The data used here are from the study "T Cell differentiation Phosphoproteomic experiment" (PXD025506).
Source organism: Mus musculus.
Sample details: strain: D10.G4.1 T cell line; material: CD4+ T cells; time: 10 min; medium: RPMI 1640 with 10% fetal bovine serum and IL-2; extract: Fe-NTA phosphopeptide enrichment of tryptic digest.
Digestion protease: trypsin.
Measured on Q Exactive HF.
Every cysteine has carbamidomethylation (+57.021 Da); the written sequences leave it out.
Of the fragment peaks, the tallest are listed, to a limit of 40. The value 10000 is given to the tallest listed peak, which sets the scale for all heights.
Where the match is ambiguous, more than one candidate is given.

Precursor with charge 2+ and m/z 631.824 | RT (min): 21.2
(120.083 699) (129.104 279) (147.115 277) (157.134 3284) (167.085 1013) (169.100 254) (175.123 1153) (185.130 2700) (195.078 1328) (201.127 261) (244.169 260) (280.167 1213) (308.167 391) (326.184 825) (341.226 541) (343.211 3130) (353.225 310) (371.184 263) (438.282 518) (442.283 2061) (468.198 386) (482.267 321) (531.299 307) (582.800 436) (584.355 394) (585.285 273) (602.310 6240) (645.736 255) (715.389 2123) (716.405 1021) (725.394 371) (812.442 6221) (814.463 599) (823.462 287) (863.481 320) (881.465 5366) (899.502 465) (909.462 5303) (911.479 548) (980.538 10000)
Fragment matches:
* 343.21 = y3
* 442.28 = y4
* 602.31 = y5
* 715.39 = y6
* 812.44 = y7
* 185.13 = b2
* 326.18 = y3-NH3
* 585.29 = y5-NH3
* 881.47 = y8-H3PO4
* 980.54 = y9-H3PO4
* 353.23 = b4-H3PO4
* 157.13 = a2
Possible peptides:
#1 ALVS[+79.9663]PLCVPAR [0.99]
Chemical formula: C52H92N15O17PS
Theoretical neutral mass: 1261.6254 Da
Share of listed intensity explained: 69%
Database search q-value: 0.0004
From protein: G2 and S phase-expressed protein 1 (Gtse1, Q8R080)
Species: Mus musculus